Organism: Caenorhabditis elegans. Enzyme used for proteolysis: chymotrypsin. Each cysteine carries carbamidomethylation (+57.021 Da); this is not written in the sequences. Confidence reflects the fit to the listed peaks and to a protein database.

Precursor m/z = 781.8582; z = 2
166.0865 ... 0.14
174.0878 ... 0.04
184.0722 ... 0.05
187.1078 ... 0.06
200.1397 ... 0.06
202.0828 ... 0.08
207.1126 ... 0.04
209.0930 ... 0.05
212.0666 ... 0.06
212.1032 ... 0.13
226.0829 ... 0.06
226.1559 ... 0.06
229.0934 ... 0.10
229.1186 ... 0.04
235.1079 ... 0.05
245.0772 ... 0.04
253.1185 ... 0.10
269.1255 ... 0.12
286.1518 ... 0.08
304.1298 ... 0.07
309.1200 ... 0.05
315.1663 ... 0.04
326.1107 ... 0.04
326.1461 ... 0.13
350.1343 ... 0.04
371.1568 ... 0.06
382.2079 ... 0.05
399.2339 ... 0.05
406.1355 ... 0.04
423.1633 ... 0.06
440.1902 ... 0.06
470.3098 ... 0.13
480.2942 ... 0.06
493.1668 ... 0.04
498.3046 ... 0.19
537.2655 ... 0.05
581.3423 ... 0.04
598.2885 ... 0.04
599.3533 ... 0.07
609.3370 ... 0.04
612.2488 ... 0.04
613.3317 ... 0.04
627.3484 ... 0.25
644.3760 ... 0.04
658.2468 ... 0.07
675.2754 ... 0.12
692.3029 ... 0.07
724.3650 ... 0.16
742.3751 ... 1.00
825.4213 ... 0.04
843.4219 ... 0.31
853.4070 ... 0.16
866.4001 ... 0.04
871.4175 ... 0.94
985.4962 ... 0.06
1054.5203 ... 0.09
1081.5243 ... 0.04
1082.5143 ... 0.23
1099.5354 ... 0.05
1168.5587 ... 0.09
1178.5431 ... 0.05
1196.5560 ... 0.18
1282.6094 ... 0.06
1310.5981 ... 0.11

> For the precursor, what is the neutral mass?
1561.702 Da [(m/z − 1.00728) × 2].

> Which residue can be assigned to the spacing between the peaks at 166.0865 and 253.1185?
Taking the difference yields 87.0320, in agreement with serine (S), residue mass 87.0320.

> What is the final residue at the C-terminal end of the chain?
Phenylalanine (F).

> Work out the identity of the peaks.
166.09 = y1; 174.09 = int(NS-CO); 184.07 = int(NS-H2O); 202.08 = int(NS); 212.10 = int(PN); 229.09 = int(NN); 229.12 = int(VE); 235.11 = y2-H2O; 245.08 = int(ED); 253.12 = y2; 269.13 = b2-NH3; 286.15 = b2; 326.15 = int(PNN); 350.13 = y3-NH3; 382.21 = b3-NH3; 399.23 = b3; 440.19 = int(PNNN); 470.31 = a4; 480.29 = b4-H2O; 498.30 = b4; 599.35 = a5; 609.34 = b5-H2O; 627.35 = b5; 675.28 = y6-NH3; 692.30 = y6; 724.37 = b6-H2O; 742.38 = b6; 843.42 = a7; 853.41 = b7-H2O; 871.42 = b7; 1054.52 = a9; 1082.51 = b9; 1168.56 = a10; 1178.54 = b10-H2O; 1196.56 = b10; 1282.61 = a11; 1310.60 = b11

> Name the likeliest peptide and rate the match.
ERLVEDEPNNNSF
Match probability: 99%

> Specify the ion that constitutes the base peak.
m/z 742.3751 is b6: the first 6 residues (ERLVED), charge 1+.

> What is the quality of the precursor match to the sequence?
We calculate m/z 781.8577, so the error is +0.6 ppm.